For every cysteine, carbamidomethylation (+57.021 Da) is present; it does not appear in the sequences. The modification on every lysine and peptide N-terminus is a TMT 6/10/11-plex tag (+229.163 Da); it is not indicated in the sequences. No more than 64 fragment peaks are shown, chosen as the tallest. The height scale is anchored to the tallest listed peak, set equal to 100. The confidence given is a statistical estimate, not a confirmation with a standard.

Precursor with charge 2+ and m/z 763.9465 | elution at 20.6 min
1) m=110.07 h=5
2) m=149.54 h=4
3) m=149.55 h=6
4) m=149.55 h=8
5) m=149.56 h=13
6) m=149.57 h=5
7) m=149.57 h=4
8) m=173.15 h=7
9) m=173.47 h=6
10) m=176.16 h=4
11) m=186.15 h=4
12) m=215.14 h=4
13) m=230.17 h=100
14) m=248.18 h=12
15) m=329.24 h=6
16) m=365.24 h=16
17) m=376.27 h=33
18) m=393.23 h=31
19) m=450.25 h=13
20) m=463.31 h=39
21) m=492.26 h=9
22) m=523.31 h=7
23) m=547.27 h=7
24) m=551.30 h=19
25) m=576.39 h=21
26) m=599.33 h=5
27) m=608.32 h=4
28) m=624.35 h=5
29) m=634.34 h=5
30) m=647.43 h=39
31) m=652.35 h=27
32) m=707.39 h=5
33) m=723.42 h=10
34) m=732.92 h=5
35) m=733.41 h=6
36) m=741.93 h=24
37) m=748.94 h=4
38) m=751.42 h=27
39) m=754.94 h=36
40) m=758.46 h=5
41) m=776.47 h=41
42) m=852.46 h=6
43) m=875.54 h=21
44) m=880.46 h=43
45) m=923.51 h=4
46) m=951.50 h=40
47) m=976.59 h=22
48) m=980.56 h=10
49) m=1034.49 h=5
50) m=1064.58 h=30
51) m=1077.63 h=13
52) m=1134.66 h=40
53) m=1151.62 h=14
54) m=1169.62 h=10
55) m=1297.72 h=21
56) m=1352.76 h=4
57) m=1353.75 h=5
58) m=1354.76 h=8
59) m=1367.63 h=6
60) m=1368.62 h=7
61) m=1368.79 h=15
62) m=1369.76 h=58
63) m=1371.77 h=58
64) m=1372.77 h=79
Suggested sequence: YGTTVEALSK, 99%
Modified residues: only the fixed ones
Matched intensity: 62%
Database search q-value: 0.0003
Protein match: 3-ketoacyl-CoA thiolase-like protein (CTHT_0064710, G0SG18)
Residues: 242-251
Protein's organism: Chaetomium thermophilum
Precursor neutral mass: 1525.878 Da
Residues whose order the peaks leave open: none
Fragment ions:
1) m=110.07 h=5 <none>
2) m=149.54 h=4 <none>
3) m=149.55 h=6 <none>
4) m=149.55 h=8 <none>
5) m=149.56 h=13 <none>
6) m=149.57 h=5 <none>
7) m=149.57 h=4 <none>
8) m=173.15 h=7 <none>
9) m=173.47 h=6 <none>
10) m=176.16 h=4 <none>
11) m=186.15 h=4 <none>
12) m=215.14 h=4 <none>
13) m=230.17 h=100 <whole tag>
14) m=248.18 h=12 <none>
15) m=329.24 h=6 <none>
16) m=365.24 h=16 <a1>
17) m=376.27 h=33 <y1>
18) m=393.23 h=31 <b1>
19) m=450.25 h=13 <b2>
20) m=463.31 h=39 <y2>
21) m=492.26 h=9 <none>
22) m=523.31 h=7 <a3>
23) m=547.27 h=7 <none>
24) m=551.30 h=19 <b3>
25) m=576.39 h=21 <y3>
26) m=599.33 h=5 <none>
27) m=608.32 h=4 <none>
28) m=624.35 h=5 <a4>
29) m=634.34 h=5 <b4-H2O>
30) m=647.43 h=39 <y4>
31) m=652.35 h=27 <b4>
32) m=707.39 h=5 <none>
33) m=723.42 h=10 <a5>
34) m=732.92 h=5 <none>
35) m=733.41 h=6 <b5-H2O>
36) m=741.93 h=24 <none>
37) m=748.94 h=4 <none>
38) m=751.42 h=27 <b5>
39) m=754.94 h=36 <precursor-H2O 2+>
40) m=758.46 h=5 <y5-H2O>
41) m=776.47 h=41 <y5>
42) m=852.46 h=6 <a6>
43) m=875.54 h=21 <y6>
44) m=880.46 h=43 <b6>
45) m=923.51 h=4 <a7>
46) m=951.50 h=40 <b7>
47) m=976.59 h=22 <y7>
48) m=980.56 h=10 <none>
49) m=1034.49 h=5 <none>
50) m=1064.58 h=30 <b8>
51) m=1077.63 h=13 <y8>
52) m=1134.66 h=40 <y9>
53) m=1151.62 h=14 <b9>
54) m=1169.62 h=10 <none>
55) m=1297.72 h=21 <none>
56) m=1352.76 h=4 <none>
57) m=1353.75 h=5 <none>
58) m=1354.76 h=8 <none>
59) m=1367.63 h=6 <none>
60) m=1368.62 h=7 <none>
61) m=1368.79 h=15 <none>
62) m=1369.76 h=58 <none>
63) m=1371.77 h=58 <none>
64) m=1372.77 h=79 <none>

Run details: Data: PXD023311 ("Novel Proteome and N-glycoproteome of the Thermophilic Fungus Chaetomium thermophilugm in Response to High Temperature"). Origin (species): Thermochaetoides thermophila. Sample conditions: strain: CGMCC 3.17990; material: mycelium; medium: CCM medium; time: 3 days growth; temperature: 30, 50 and 55 °C mixed in one TMT set; fraction: 7. The peptides come from proteins digested with trypsin. Mass spectrometer: Q Exactive Plus. Fragmentation method: HCD.